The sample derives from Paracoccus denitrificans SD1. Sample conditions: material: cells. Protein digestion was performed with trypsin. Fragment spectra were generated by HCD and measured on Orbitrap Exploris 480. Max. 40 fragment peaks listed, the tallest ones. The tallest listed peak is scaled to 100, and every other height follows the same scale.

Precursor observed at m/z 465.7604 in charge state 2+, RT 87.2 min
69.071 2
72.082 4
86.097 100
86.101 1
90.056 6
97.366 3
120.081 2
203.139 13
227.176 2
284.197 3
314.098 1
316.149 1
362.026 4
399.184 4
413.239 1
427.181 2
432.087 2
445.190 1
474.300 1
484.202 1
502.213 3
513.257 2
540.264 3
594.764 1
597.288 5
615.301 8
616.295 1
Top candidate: ESDILGIIA (99%)
PTMs: none | Chemical formula: C41H71N9O15 | Precursor error: -0.8 ppm | Intensity explained: 81% | Bonds covered: 4 of 8 | Organism: Paracoccus denitrificans | Measured neutral mass: 929.506 Da
Matched peaks: imm. L/I 86.097 | y1 90.056 | y2 203.139 | IL internal 227.176 | ILG internal 284.197 | b3-18 314.098 | SDI internal 316.149 | b4-18 427.181 | b4 445.190 | b5-18 540.264 | b6-18 597.288 | b6 615.301